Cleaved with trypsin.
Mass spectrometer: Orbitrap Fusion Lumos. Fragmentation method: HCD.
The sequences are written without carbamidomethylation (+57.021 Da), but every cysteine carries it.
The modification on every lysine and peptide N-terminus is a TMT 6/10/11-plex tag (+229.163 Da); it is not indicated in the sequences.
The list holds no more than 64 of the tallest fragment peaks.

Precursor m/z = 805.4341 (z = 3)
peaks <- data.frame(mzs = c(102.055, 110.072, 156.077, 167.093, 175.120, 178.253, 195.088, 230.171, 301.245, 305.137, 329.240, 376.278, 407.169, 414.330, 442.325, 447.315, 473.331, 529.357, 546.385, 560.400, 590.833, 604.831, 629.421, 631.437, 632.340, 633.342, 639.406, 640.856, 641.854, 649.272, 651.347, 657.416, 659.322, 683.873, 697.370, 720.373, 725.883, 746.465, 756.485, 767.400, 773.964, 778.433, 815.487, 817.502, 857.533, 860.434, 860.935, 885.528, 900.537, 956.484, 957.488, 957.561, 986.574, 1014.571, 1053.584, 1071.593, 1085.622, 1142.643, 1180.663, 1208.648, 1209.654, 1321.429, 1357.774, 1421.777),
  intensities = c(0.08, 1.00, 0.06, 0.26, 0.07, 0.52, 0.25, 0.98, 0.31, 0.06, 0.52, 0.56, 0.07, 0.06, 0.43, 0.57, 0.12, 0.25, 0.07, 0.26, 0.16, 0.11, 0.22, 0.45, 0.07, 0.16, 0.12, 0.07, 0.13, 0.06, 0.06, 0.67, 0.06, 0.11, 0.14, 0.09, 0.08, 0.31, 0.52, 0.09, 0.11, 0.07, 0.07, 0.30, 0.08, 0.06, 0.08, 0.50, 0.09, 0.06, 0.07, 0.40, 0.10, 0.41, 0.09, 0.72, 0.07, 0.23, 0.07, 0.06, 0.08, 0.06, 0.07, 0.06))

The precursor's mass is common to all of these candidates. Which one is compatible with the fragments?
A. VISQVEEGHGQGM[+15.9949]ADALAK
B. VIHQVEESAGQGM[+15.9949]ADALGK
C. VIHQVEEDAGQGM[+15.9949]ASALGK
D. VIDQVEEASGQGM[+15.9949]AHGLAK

Candidate A, VISQVEEGHGQGM[+15.9949]ADALAK.

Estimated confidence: 99%
Labelled peaks: 102.055 = E immonium, 110.072 = H immonium, 167.093 = int(GH-CO), 195.088 = int(GH), 230.171 = whole tag, 301.245 = a1, 329.240 = b1, 376.278 = y1, 414.330 = a2, 442.325 = b2, 447.315 = y2, 529.357 = b3, 560.400 = y3, 604.831 = b9^2+, 629.421 = a4, 631.437 = y4, 633.342 = b10^2+, 639.406 = b4-H2O, 657.416 = b4, 697.370 = b11^2+, 725.883 = b12^2+, 746.465 = y5, 756.485 = b5, 817.502 = y6, 857.533 = a6, 885.528 = b6, 900.537 = y7-CH4SO, 957.561 = y8-CH4SO, 986.574 = a7, 1014.571 = b7, 1053.584 = b8-H2O, 1071.593 = b8, 1085.622 = y9-CH4SO, 1142.643 = y10-CH4SO, 1180.663 = a9, 1208.648 = b9, 1209.654 = b9 isotope